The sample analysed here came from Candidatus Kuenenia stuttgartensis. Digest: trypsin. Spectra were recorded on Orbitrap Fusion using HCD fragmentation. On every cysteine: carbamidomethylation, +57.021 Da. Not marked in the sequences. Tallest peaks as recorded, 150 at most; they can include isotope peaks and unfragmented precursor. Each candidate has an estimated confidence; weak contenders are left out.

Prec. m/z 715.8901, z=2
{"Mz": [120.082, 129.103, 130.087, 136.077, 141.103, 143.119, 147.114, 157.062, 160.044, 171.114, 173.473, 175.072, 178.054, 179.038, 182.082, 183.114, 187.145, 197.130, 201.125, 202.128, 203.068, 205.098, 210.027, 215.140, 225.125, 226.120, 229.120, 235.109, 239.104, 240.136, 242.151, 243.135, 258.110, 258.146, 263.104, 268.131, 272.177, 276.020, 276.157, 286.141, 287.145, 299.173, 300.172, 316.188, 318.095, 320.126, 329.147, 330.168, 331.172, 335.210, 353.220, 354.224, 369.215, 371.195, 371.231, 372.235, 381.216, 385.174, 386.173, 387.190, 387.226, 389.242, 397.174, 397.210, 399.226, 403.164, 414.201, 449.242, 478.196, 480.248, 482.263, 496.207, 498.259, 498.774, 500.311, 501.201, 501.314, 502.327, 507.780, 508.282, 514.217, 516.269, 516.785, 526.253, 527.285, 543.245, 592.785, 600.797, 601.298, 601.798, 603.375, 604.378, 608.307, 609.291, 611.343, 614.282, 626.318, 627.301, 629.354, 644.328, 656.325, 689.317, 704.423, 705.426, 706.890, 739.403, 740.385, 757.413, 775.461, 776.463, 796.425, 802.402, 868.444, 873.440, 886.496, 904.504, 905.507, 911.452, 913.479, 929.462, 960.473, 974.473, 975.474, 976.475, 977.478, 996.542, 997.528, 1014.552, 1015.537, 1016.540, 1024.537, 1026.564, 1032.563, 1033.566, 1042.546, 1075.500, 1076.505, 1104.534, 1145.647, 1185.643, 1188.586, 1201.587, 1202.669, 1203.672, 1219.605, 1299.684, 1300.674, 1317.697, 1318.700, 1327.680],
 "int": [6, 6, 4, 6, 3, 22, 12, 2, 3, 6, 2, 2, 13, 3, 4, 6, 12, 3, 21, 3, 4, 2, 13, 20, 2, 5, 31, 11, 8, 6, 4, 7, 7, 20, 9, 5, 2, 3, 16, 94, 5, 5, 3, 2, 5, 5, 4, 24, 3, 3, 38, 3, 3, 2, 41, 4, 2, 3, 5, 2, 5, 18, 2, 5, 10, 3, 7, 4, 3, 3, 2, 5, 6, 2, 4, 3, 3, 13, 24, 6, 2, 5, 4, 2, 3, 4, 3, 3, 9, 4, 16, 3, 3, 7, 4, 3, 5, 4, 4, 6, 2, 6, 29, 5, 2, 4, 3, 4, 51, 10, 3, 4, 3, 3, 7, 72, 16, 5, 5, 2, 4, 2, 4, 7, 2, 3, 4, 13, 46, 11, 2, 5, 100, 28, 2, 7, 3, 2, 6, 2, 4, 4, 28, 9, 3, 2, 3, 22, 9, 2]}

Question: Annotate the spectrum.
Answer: y1 +K = 147.114, y2 +E = 276.157, y3 +I = 389.242, y4 +L = 502.327, y5 +T = 603.375, y6 +T = 704.423, y7 +A = 775.461, y8 +E = 904.504, y9 +Q = 1032.563, y9^2+ = 516.785, y10 +I = 1145.647, y11 +G = 1202.669, y12 +D = 1317.697, b2 +ID = 229.120, b3 +G = 286.141, b4 +I = 399.226, b5 +Q = 527.285, b6 +E = 656.325, b9 +ATT = 929.462, b10 +L = 1042.546, y1-18 = 129.103, y1-17 = 130.087, y3-18 = 371.231, y8-18 = 886.496, y9-18 = 1014.552, y9-17 = 1015.537, y9-18^2+ = 507.780, y11-17 = 1185.643, y12-18 = 1299.684, y12-17 = 1300.674, b3-18 = 268.131, b4-18 = 381.216, b9-18 = 911.452, b10-18 = 1024.537, a2 = 201.125, a3 = 258.146, prec-18^2+ = 706.890, int GI-28 = 143.119, int GI = 171.114, int TL-28 = 187.145, int TL-18 = 197.130, int TL = 215.140, int IE-18 = 225.125, int IQ = 242.151, int IE = 243.135, int QE = 258.110, int GIQ = 299.173, int TTL = 316.188, int QEA = 329.147, int IQE = 371.195, int ATTL = 387.226, int DGIQ = 414.201, a2 iso1 = 202.128, b3 iso1 = 287.145, y3-18 iso1 = 372.235, y9-18^2+ iso1 = 508.282, y5 iso1 = 604.378, y6 iso1 = 705.426, y7 iso1 = 776.463, y8 iso1 = 905.507, y9-17 iso1 = 1016.540, y9 iso1 = 1033.566, y11 iso1 = 1203.672, y12 iso1 = 1318.700

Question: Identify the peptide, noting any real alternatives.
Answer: IDGIQEATTLIEK
Confidence in the match: very strong, 99%

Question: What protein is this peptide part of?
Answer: CBS domain-containing protein (kuste3937, Q1Q3V8, Kuenenia stuttgartiensis), residues 369 to 381; it is shared, with other genes numbering 1.

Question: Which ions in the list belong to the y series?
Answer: y1, y2, y3, y4, y5, y6, y7, y8, y9, y10, y11 and y12.